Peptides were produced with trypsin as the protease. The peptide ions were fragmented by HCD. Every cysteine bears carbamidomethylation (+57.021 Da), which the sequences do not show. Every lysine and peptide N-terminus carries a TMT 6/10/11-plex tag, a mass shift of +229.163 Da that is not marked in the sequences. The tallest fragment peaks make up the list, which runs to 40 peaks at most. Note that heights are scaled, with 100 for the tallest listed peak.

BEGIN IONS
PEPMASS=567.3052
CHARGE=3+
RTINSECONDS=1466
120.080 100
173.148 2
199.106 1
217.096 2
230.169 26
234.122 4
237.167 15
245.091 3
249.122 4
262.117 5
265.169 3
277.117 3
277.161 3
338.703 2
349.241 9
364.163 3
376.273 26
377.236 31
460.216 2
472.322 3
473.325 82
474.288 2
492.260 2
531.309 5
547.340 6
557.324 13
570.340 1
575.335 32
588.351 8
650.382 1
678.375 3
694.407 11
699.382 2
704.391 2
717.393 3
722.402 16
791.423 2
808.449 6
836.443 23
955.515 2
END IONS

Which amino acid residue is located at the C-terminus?
Lysine [K].

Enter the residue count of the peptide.
10 residues.

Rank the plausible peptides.
FPTFNFEDPK (99%)

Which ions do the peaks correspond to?
376.273 y1, 473.325 y2, 237.167 y2 2+, 588.351 y3, 717.393 y4, 377.236 b1, 474.288 b2, 575.335 b3, 722.402 b4, 836.443 b5, 570.340 y3-H2O, 699.382 y4-H2O, 557.324 b3-H2O, 704.391 b4-H2O, 349.241 a1, 547.340 a3, 694.407 a4, 808.449 a5, 199.106 internal PT, 234.122 internal FN-CO, 249.122 internal TF, 262.117 internal FN, 277.117 internal FE, 460.216 internal PTFN, 120.080 immonium F, 230.169 intact tag

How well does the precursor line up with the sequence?
theoretical_mz=567.3080; error=-5.0 ppm.

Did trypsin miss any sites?
Count: 0.

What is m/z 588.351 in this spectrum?
Peak m/z 588.351 -> y3: the last 3 residues (DPK), charge 1+.